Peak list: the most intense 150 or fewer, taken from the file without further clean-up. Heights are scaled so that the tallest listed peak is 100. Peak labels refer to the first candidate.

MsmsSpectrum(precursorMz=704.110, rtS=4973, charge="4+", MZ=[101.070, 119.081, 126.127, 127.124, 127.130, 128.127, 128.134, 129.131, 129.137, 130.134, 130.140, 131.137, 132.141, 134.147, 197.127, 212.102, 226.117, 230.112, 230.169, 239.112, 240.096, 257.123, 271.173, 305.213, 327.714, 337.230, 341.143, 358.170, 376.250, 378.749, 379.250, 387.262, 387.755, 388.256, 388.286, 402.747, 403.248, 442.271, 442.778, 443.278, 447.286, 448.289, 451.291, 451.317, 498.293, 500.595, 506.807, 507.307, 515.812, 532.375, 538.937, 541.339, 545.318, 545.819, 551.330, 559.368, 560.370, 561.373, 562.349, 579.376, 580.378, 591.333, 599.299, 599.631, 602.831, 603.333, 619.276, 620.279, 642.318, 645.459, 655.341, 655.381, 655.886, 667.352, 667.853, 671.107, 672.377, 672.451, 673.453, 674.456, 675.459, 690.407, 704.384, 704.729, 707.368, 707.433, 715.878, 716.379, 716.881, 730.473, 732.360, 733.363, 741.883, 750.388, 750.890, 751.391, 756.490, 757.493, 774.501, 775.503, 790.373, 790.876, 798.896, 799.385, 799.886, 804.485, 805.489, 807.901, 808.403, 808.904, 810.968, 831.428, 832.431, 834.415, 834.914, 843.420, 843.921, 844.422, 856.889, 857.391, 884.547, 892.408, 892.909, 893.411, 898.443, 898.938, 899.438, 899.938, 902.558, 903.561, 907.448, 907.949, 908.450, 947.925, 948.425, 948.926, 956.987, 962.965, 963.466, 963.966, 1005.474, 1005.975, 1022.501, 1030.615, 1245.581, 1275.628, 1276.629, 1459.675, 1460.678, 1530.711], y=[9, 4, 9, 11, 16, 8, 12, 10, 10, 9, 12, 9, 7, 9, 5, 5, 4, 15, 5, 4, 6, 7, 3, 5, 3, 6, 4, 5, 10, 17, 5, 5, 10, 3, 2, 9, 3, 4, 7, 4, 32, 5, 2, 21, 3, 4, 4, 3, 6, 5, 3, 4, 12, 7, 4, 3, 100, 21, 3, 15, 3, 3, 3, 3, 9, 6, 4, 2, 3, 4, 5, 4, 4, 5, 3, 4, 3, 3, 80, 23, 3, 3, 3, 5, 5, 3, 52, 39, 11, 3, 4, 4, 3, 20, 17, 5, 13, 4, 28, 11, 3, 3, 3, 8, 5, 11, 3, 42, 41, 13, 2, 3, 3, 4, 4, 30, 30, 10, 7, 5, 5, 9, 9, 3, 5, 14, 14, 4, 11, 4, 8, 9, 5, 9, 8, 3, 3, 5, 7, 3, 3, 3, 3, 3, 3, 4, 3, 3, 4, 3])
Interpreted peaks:
101.070: imm(Q)
126.127: reporter ion
127.124: reporter ion
127.130: reporter ion
128.127: reporter ion
128.134: reporter ion
129.131: reporter ion
129.137: reporter ion
130.134: reporter ion
130.140: reporter ion
131.137: reporter ion
132.141: reporter ion
134.147: reporter ion
212.102: int(TQ-18)
226.117: int(PQ)
230.112: int(TQ)
257.123: int(QQ)
305.213: intact tag
358.170: int(TQQ)
376.250: b1
402.747: y4^2
403.248: y4^2 iso1
447.286: b2
448.289: b2 iso1
451.317: y1
532.375: a3
545.318: y6^2
545.819: y6^2 iso1
560.370: b3
561.373: b3 iso1
562.349: y2-17
579.376: y2
580.378: y2 iso1
602.831: y7^2
603.333: y7^2 iso1
645.459: a4
667.352: y8^2
667.853: y8^2 iso1
673.453: b4
674.456: b4 iso1
675.459: b4 iso2
690.407: y3-17
707.368: y9-17^2
707.433: y3
715.878: y9^2
716.379: y9^2 iso1
716.881: y9^2 iso2
750.388: y10-98^2
750.890: y10-98^2 iso1
751.391: y10-98^2 iso2
756.490: b5-18
757.493: b5-18 iso1
774.501: b5
775.503: b5 iso1
790.373: y10-18^2
790.876: y10-18^2 iso1
804.485: y4
805.489: y4 iso1
807.901: y11-98^2
808.403: y11-98^2 iso1
808.904: y11-98^2 iso2
843.420: y12-98^2
843.921: y12-98^2 iso1
844.422: y12-98^2 iso2
856.889: y11^2
857.391: y11^2 iso1
884.547: b6-18
892.408: y12^2
892.909: y12^2 iso1
893.411: y12^2 iso2
902.558: b6
903.561: b6 iso1
907.448: y13-98^2
907.949: y13-98^2 iso1
908.450: y13-98^2 iso2
947.925: y13-17^2
948.425: y13-17^2 iso1
948.926: y13-17^2 iso2
1005.474: b15^2
1005.975: b15^2 iso1
1030.615: b7
Matches:
* [TMTpro]-AALLTQQADS[Phospho]PEDREPQQK[TMTpro] (high)
Calculated mass: 2812.4253 Da | Share of listed intensity explained: 78% | Backbone bonds with an ion: 16 of 18 | Measured neutral mass: 2812.411 Da | Order not fixed by the main ion series: D9-S10, R14-E15

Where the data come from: Recorded for this sample: fraction: 1. The peptides result from digestion with trypsin. The method of fragmentation was HCD.